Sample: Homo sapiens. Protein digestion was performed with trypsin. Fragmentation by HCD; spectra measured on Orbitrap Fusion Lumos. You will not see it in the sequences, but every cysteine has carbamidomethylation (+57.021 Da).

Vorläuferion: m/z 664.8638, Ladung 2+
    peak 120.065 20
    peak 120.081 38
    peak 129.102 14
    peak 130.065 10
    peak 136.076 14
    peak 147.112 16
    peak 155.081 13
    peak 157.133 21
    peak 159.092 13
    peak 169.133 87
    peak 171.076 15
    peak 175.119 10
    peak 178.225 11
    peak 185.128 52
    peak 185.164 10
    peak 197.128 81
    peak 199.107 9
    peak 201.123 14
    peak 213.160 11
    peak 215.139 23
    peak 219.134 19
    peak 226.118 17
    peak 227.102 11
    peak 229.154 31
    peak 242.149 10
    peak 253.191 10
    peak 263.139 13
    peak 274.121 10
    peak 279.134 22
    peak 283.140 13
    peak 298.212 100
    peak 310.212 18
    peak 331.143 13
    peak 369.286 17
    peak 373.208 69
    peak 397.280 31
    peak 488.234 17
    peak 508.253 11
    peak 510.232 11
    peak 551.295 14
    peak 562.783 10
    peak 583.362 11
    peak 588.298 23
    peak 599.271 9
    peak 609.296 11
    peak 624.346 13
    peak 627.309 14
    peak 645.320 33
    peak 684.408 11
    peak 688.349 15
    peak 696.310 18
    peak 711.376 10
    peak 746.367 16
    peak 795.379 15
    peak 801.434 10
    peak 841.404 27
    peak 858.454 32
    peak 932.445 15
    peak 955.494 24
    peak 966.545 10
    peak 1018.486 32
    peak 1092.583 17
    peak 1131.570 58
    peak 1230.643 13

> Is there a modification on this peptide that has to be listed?
Negative.

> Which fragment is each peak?
120.065: y1
157.133: a2
159.092: Imm-W
185.128: b2
201.123: y2-H2O
219.134: y2
226.118: internal PGA
283.140: internal GPGA
298.212: b3
369.286: a4
397.280: b4
583.362: b5
588.298: y7
627.309: y8-H2O
645.320: y8
684.408: b6
746.367: y9
932.445: y10
966.545: b10
1092.583: b12-H2O

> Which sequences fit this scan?
- ALLVWTGPGAGSVT, 0.99

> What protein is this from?
Long-chain fatty acid transport protein 5 (SLC27A5, Q9Y2P5), residues 131 to 144.

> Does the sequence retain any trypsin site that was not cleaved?
It has none.

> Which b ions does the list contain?
b2, b3, b4, b5, b6 and b10.